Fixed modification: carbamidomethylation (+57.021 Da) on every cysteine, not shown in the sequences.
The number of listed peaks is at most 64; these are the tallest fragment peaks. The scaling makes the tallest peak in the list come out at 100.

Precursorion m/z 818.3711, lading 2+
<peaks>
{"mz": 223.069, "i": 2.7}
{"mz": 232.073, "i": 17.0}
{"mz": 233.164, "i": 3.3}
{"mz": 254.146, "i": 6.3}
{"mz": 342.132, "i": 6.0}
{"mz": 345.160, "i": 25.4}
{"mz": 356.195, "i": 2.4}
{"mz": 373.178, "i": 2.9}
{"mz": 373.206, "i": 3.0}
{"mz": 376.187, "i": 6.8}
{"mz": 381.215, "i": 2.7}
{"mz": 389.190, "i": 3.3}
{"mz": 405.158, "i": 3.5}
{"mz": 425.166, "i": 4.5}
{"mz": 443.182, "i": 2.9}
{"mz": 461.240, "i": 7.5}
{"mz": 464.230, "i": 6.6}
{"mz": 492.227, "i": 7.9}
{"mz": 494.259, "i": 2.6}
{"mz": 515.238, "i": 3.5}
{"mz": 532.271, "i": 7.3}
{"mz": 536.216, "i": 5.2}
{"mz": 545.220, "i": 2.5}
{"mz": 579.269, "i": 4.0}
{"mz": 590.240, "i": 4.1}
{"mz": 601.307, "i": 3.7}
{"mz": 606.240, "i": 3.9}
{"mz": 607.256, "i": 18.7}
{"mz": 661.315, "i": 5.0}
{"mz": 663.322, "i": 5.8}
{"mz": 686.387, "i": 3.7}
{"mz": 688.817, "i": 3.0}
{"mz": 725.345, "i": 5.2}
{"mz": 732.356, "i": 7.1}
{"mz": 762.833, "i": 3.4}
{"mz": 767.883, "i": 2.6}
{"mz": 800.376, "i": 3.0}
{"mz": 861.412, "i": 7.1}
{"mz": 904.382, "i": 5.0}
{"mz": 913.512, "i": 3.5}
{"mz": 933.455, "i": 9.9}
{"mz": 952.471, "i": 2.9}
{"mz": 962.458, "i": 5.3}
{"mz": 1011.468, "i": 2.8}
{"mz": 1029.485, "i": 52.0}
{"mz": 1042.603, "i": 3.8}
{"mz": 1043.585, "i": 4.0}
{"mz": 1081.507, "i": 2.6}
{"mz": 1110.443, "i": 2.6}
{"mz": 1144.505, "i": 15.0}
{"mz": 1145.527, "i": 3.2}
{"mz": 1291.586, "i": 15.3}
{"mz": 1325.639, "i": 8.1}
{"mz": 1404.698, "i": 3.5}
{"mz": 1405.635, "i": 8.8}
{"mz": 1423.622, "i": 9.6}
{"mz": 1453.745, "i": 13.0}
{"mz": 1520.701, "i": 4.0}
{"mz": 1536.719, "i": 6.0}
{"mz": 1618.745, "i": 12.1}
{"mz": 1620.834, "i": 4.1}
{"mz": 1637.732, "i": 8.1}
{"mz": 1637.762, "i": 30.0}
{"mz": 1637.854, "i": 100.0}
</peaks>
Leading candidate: ACLFDPAEAEAAQDK
ID confidence: 0.99
Precursor error: +1.8 ppm; Intensity explained: 38%; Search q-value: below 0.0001; Precursor neutral mass: 1634.728 Da; Order taken from the database: A1-C2, P6-E8, A12-K15
Annotated peaks: 1029.49 = y10 | 345.16 = b3 | 607.26 = b5 | 232.07 = b2 | 1291.59 = y12 | 1144.51 = y11 | 492.23 = b4 | 461.24 = y4 | 532.27 = y5 | 732.36 = y7 | 376.19 = int. LFD | 464.23 = a4 | 536.22 = int. CLFD | 661.32 = y6 | 904.38 = b8 | 515.24 = y10^2 | 373.18 = y3-NH3 | 1011.47 = y10-H2O

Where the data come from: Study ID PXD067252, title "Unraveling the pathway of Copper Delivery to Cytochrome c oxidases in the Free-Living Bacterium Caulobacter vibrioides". The material is from Caulobacter vibrioides NA1000. Sample details: strain: NA1000; material: whole cells. Proteolysis: trypsin. Measurements were performed with timsTOF Pro as the instrument.